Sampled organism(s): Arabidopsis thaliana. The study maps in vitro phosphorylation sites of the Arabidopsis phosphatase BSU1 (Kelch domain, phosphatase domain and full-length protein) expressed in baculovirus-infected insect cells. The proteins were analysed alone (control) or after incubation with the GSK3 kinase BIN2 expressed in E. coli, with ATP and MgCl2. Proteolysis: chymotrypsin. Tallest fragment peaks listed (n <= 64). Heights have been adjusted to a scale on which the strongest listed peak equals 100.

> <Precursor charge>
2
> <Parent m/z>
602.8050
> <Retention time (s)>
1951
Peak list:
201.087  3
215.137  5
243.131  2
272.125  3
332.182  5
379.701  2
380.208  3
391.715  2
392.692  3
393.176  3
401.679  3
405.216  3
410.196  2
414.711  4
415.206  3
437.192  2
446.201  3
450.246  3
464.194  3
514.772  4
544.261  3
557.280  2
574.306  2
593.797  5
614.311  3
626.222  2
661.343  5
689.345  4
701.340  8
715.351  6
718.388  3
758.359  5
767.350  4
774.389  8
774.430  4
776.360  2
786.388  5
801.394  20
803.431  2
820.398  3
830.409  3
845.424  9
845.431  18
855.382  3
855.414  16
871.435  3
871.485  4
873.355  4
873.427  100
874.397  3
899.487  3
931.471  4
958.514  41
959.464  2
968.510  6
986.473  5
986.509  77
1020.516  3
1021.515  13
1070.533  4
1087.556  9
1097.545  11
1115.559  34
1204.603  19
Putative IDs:
* SPSLRC[Carbamidomethyl]TALEA, 99%
Modified residues: carbamidomethylation on C6 | Calculated mass: 1203.5918 Da | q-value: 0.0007 | Neutral mass: 1203.595 Da | Specificity: one end was not made by the enzyme | Order not shown by the fragments: S1-P2, R5-C6, T7-A8
Identified fragments:
- y2-H2O+, 201.087
- b3+, 272.125
- y3+, 332.182
- b7-H2O++, 392.692
- precursor-H2O++, 593.797
- int(PSLRC[Carbamidomethyl]), 614.311
- b6+, 701.340
- y7+, 820.398
- a8+, 845.431
- b8-H2O+, 855.414
- b8+, 873.427
- a9+, 958.514
- b9-H2O+, 968.510
- b9+, 986.509
- y9+, 1020.516
- a10+, 1087.556
- b10-H2O+, 1097.545
- b10+, 1115.559
- precursor+, 1204.603